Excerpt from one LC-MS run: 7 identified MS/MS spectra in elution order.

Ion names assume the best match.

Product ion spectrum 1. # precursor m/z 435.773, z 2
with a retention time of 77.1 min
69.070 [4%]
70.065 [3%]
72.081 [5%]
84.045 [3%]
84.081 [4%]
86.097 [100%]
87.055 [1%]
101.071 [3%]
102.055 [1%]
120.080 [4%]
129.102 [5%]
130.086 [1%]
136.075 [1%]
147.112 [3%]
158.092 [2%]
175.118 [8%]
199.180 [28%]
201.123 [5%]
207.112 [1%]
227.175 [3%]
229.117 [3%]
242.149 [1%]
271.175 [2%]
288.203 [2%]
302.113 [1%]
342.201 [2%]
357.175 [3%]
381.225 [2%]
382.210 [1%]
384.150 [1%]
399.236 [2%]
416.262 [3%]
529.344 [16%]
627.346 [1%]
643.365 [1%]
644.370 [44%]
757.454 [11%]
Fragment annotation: 175.118 (y1), 288.203 (y2), 416.262 (y3), 529.344 (y4), 644.370 (y5), 757.454 (y6), 227.175 (b2), 342.201 (b3), 158.092 (y1-17), 271.175 (y2-17), 399.236 (y3-17), 627.346 (y5-17), 199.180 (a2), 201.123 (int. ID-28), 229.117 (int. ID), 242.149 (int. IQ), 357.175 (int. DIQ), 84.045 (imm Q-17), 86.097 (imm L/I), 101.071 (imm Q)
Leading candidate: IIDIQLR
Estimated confidence: very strong, 99%
Other contenders: none in contention
Theoretical neutral mass: 869.5335 Da
Order not shown by the fragments: none

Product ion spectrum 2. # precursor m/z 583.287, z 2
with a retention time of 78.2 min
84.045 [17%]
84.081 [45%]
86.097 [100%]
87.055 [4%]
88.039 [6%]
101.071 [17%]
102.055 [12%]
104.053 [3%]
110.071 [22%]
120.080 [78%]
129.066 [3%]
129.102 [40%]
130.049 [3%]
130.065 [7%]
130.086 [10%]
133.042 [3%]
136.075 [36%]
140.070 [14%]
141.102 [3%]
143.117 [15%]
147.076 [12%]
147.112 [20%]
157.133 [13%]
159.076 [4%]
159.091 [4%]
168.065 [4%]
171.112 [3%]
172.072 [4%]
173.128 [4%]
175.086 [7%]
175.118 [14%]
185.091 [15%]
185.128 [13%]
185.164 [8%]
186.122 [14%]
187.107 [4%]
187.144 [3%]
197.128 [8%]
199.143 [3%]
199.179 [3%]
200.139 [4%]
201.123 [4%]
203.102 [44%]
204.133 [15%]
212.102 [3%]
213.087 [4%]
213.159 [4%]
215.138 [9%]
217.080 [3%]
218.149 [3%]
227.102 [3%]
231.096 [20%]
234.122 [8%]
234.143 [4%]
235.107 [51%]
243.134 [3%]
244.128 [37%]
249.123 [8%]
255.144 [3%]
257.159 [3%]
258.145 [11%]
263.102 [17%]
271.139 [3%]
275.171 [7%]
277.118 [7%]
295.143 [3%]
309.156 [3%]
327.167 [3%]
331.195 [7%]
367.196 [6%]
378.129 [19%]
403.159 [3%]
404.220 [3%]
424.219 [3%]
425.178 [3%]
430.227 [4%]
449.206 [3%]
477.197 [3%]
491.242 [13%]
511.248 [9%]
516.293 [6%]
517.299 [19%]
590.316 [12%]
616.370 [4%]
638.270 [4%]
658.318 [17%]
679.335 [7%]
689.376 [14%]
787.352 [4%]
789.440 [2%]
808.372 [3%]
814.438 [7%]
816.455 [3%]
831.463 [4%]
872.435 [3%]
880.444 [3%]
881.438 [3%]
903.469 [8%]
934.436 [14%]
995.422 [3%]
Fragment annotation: 147.112 (y1), 275.171 (y2), 404.220 (y3), 491.242 (y4), 590.316 (y5), 689.376 (y6), 903.469 (y8), 263.102 (b2), 378.129 (b3), 477.197 (b4), 129.102 (y1-18), 130.086 (y1-17), 257.159 (y2-18), 258.145 (y2-17), 88.039 (a1), 235.107 (a2), 84.045 (imm E-18), 84.081 (imm K-17), 101.071 (imm Q), 102.055 (imm E), 120.080 (imm F)
Leading candidate: DFDVVVSEQK
Estimated confidence: strong, 90%
Other contenders: none in contention
Theoretical neutral mass: 1164.5663 Da
Order not shown by the fragments: D1-F2

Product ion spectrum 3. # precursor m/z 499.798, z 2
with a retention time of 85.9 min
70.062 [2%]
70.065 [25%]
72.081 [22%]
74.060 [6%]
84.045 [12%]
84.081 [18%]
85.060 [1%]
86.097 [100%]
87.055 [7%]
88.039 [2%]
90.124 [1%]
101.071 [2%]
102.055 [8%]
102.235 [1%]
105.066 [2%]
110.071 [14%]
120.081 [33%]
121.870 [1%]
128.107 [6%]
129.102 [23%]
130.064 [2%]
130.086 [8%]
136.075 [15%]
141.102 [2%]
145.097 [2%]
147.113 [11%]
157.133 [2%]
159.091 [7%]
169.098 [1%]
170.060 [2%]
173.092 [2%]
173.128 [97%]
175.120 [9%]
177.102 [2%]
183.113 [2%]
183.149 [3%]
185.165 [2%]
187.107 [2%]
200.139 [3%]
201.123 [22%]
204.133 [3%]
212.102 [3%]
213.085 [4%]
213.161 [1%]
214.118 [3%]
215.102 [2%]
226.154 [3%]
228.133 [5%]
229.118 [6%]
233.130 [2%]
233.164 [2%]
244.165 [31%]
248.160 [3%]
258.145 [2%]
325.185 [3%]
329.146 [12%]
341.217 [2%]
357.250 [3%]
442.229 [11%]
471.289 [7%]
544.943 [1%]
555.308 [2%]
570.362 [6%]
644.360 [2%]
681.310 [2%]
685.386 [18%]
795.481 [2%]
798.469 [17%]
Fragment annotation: 147.113 (y1), 244.165 (y2), 357.250 (y3), 471.289 (y4), 570.362 (y5), 685.386 (y6), 798.469 (y7), 201.123 (b2), 129.102 (y1-18), 130.086 (y1-17), 226.154 (y2-18), 183.113 (b2-18), 173.128 (a2), 187.107 (int. DV-28), 200.139 (int. NL-28), 214.118 (int. VN), 215.102 (int. DV), 228.133 (int. NL), 229.118 (int. ID), 325.185 (int. NLP), 329.146 (int. DVN), 442.229 (int. IDVN), 70.065 (imm P), 72.081 (imm V), 84.081 (imm K-17), 86.097 (imm L/I), 87.055 (imm N), 88.039 (imm D)
Leading candidate: SIIDVNLPK
Estimated confidence: very strong, 99%
Other contenders: none in contention
Theoretical neutral mass: 997.5808 Da
Order not shown by the fragments: S1-I2

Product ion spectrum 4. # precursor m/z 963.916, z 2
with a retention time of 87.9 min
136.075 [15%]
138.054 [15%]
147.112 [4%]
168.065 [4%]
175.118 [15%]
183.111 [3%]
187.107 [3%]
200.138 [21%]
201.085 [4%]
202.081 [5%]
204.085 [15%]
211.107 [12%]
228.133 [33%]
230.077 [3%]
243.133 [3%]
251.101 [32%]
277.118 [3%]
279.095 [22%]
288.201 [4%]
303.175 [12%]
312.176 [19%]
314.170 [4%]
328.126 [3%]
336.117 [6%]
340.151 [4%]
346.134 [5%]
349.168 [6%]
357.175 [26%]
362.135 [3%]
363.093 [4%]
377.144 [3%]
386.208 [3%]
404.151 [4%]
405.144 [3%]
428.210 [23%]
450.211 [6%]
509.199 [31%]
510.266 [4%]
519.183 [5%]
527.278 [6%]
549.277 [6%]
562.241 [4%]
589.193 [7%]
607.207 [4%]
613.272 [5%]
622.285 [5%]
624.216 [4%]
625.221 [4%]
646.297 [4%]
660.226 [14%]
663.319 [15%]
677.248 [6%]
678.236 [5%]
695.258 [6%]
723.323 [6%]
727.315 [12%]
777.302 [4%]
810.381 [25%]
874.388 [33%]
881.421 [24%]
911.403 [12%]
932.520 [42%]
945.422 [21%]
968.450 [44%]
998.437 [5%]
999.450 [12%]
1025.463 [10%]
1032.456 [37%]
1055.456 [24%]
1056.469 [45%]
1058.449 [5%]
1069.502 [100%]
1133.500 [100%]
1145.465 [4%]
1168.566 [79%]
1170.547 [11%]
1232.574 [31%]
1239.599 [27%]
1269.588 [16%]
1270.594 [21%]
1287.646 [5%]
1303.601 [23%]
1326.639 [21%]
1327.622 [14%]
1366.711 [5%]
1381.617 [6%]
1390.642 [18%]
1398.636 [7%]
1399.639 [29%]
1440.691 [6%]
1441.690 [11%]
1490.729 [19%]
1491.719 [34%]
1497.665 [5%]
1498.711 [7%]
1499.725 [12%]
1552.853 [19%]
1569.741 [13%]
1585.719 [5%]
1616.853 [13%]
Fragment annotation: 175.118 (y1), 303.175 (y2), 450.211 (y3), 613.272 (y4), 727.315 (y5), 874.388 (y6), 945.422 (y7), 1032.456 (y8), 1133.500 (y9), 1232.574 (y10), 1303.601 (y11), 1390.642 (y12), 279.095 (b2), 336.117 (b3), 624.216 (b6), 695.258 (b7), 549.277 (y4-64), 663.319 (y5-64), 810.381 (y6-64), 881.421 (y7-64), 968.450 (y8-64), 1069.502 (y9-64), 1168.566 (y10-64), 1239.599 (y11-64), 1326.639 (y12-64), 519.183 (b5-18), 677.248 (b7-18), 678.236 (b7-17), 777.302 (b8-17), 251.101 (a2), 346.134 (int. GSNS), 136.075 (imm Y)
Leading candidate: DYGSNSAVTSAFNYM[+15.9949]QR
Estimated confidence: very strong, 99%
Other contenders: none in contention
Theoretical neutral mass: 1925.8214 Da
Order not shown by the fragments: D1-Y2, S4-N5
Another precursor seems to contribute: NLEAVETLGSTSTIC[+57.0215]SDK/2 at m/z 962.96, with 147.112 (y1), 228.133 (b2), 349.168 (y3), 357.175 (b3), 428.210 (b4), 509.199 (y4), 527.278 (b5), 622.285 (y5), 911.403 (y8), 998.437 (y9), 1055.456 (y10), 1269.588 (y12), 1398.636 (y13)

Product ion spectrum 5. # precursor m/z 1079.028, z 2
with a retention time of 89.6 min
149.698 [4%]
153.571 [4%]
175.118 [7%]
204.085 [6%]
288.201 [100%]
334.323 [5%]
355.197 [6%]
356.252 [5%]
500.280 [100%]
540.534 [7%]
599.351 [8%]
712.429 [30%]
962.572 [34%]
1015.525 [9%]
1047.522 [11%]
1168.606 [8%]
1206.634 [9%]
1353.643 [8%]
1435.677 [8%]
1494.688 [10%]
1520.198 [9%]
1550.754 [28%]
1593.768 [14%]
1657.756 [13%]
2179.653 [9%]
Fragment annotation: 175.118 (y1), 288.201 (y2), 500.280 (y4), 599.351 (y5), 712.429 (y6), 962.572 (y8), 1206.634 (y10), 1550.754 (y13), 1657.756 (b15), 1494.688 (b14-64), 1593.768 (b15-64)
Leading candidate: GM[+15.9949]TSTLSEQEDHILVPDLR
Estimated confidence: strong, 90%
Other contenders: none in contention
Theoretical neutral mass: 2156.0419 Da
Order not shown by the fragments: G1-L6, S7-Q9, E10-D11, H12-I13, P16-D17

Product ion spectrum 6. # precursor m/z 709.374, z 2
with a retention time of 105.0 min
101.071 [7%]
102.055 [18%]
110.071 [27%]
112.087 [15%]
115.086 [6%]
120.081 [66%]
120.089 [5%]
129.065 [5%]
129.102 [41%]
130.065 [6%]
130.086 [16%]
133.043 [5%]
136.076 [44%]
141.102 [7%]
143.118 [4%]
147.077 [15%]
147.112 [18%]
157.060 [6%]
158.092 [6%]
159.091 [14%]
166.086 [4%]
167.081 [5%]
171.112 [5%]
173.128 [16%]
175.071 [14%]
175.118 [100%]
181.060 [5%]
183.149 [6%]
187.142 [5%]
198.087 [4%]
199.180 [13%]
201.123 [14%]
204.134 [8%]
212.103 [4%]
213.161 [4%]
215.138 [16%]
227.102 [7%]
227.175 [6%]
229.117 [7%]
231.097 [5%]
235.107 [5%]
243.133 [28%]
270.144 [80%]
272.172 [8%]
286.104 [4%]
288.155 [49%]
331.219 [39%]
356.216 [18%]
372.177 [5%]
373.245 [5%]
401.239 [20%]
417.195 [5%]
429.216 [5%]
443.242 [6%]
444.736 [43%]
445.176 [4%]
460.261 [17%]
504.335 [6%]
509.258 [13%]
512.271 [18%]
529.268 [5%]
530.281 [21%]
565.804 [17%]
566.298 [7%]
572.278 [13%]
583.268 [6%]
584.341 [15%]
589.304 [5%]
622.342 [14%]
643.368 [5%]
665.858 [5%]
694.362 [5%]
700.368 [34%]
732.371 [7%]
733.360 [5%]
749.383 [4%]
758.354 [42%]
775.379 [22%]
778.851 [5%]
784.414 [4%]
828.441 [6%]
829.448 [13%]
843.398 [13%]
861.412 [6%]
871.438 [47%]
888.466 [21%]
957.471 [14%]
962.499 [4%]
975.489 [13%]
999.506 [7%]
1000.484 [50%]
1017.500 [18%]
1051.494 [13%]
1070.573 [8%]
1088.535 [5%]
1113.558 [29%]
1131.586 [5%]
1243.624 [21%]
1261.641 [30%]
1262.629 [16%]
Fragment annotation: 175.118 (y1), 331.219 (y2), 460.261 (y3), 589.304 (y4), 775.379 (y5), 888.466 (y6), 444.736 (y6^2+), 1017.500 (y7), 509.258 (y7^2+), 565.804 (y8^2+), 622.342 (y9^2+), 665.858 (y10^2+), 175.071 (b2), 288.155 (b3), 401.239 (b4), 530.281 (b5), 643.368 (b6), 829.448 (b7), 1243.624 (b10), 158.092 (y1-17), 572.278 (y4-17), 758.354 (y5-17), 871.438 (y6-17), 999.506 (y7-18), 1000.484 (y7-17), 1113.558 (y8-17), 157.060 (b2-18), 270.144 (b3-18), 512.271 (b5-18), 147.077 (a2), 373.245 (a4), 700.368 (precursor-18^2+), 173.128 (int. SL-28), 199.180 (int. LL-28), 201.123 (int. SL), 215.138 (int. LE-28), 227.175 (int. LL), 243.133 (int. LE), 356.216 (int. LLE), 102.055 (imm E), 112.087 (imm R-17), 159.091 (imm W)
Leading candidate: SSLLELWEERR
Estimated confidence: very strong, 99%
Other contenders: none in contention
Theoretical neutral mass: 1416.7361 Da
Order not shown by the fragments: none

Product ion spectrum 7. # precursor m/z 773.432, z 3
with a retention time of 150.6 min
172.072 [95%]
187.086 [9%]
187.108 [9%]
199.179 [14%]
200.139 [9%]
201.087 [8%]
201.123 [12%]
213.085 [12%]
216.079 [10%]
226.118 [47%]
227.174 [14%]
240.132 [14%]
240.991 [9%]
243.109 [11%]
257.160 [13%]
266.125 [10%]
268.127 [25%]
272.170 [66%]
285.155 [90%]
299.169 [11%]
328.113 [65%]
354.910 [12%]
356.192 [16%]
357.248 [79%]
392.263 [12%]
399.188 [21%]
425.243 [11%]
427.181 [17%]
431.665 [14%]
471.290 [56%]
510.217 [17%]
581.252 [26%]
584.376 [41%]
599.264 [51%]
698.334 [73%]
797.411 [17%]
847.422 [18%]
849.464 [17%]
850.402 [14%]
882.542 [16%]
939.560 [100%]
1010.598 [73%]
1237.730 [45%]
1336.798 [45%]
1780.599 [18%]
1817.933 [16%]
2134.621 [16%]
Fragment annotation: 357.248 (y3), 471.290 (y4), 584.376 (y5), 882.542 (y8), 939.560 (y9), 1010.598 (y10), 1237.730 (y12), 1336.798 (y13), 172.072 (b2), 285.155 (b3), 268.127 (b3-17), 257.160 (a3), 199.179 (int. IL-28), 201.123 (int. VT), 213.085 (int. PD), 227.174 (int. IL), 243.109 (int. GAN), 299.169 (int. NLA), 328.113 (int. PDD), 356.192 (int. NLAG), 427.181 (int. PDDV), 599.264 (int. PDDVTA)
Leading candidate: NGIPDDVTAVVNLAGANILNPLK
Estimated confidence: strong, 90%
Other contenders: none in contention
Theoretical neutral mass: 2317.2642 Da
Order not shown by the fragments: N1-G2, P4-V10, N12-L13, A16-I18, P21-K23

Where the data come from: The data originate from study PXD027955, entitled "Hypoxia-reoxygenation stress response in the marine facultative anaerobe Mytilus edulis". The sample comes from Mytilus edulis. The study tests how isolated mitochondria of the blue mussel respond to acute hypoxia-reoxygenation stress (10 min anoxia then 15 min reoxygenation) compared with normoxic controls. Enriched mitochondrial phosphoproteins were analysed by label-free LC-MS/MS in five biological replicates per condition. Peptides were generated by digestion with trypsin. Which instrument? Q Exactive.